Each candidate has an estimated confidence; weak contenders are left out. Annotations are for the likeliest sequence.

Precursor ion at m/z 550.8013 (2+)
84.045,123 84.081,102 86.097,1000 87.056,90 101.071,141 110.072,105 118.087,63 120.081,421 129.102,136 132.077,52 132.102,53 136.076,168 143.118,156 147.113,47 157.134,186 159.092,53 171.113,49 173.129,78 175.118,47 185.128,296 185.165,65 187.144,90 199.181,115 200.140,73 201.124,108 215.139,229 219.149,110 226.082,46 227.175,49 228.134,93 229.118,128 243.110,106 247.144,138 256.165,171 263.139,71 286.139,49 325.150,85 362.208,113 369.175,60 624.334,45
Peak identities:
- imm. L/I, 86.097
- b2, 185.128
- a2, 157.134
- b3, 256.165
- imm. Q, 101.071
- y2-NH3, 229.118
- imm. Q-NH3, 84.045
- y2-H2O, 228.134
- imm. N, 87.056
- y1, 118.087
- int(AVD), 286.139
- b7-H2O, 624.334
Call: LAAVDATVNQV
Assignment confidence: 60%
Neutral mass: 1099.588 Da

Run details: Organism: Mus musculus. Recorded for this sample: strain: NOD; material: pancreatic islets. Enzyme used for proteolysis: trypsin. Which instrument? timsTOF. These are deconvoluted peaks, so an ion of higher charge, the precursor included, can appear at its 1+ m/z.